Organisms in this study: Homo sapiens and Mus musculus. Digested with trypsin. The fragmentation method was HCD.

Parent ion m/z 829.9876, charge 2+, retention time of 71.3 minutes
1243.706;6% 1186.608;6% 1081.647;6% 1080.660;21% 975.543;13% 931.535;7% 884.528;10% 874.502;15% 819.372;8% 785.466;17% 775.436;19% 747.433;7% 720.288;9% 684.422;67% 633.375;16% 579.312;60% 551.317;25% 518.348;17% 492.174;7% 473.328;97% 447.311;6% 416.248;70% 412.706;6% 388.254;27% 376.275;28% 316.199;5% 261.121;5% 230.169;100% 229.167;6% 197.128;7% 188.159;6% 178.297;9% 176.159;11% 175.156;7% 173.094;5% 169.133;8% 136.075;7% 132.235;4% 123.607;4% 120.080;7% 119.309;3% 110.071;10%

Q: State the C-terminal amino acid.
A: It is lysine (K).

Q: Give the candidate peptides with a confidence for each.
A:
* (tmt)-WYPVVTPNPK(tmt) [0.99]

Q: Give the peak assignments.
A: 136.075 = immonium Y; 169.133 = int. PV-28; 197.128 = int. PV; 230.169 = intact tag; 261.121 = int. YP; 376.275 = y1; 388.254 = a1; 416.248 = b1; 473.328 = y2; 551.317 = a2; 579.312 = b2; 684.422 = y4; 747.433 = a4; 775.436 = b4; 785.466 = y5; 874.502 = b5; 884.528 = y6; 975.543 = b6; 1080.660 = y8